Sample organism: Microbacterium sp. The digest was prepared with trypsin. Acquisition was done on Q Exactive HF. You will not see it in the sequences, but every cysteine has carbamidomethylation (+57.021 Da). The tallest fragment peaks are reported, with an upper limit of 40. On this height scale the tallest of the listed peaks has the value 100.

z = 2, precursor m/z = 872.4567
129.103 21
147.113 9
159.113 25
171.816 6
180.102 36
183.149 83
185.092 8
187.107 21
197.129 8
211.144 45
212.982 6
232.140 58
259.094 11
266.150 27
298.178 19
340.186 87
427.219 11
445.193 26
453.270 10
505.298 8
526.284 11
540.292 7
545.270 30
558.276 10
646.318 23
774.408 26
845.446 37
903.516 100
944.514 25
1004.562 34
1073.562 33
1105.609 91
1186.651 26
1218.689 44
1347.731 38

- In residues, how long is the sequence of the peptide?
  16 amino acid residues.

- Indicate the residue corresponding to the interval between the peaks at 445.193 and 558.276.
  Peak-to-peak difference 113.083; matches leucine or isoleucine (L/I), residue mass 113.084.

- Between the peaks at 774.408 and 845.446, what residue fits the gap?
  It works out to 71.038, which fits alanine (A) (residue mass 71.037).

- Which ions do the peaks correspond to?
  y2 +GR = 232.140; y5 +PTD = 545.270; y6 +T = 646.318; y7 +K = 774.408; y8 +A = 845.446; y9 +V = 944.514; y10 +E = 1073.562; y11 +L = 1186.651; b2 +SV = 187.107; b4 +EE = 445.193; b5 +L = 558.276; a2 = 159.113

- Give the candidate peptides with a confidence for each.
  SVEELLEVAKTPTDGR
Confidence in the match: almost certain
Lower-ranked matches: none close
Likely also present: VSPIEITTPVTTTTGVK (2+), giving y1 = 147.113; y5 = 505.298; b5 = 526.284; y9 = 903.516; y10 = 1004.562; y11 = 1105.609; y12 = 1218.689; y13 = 1347.731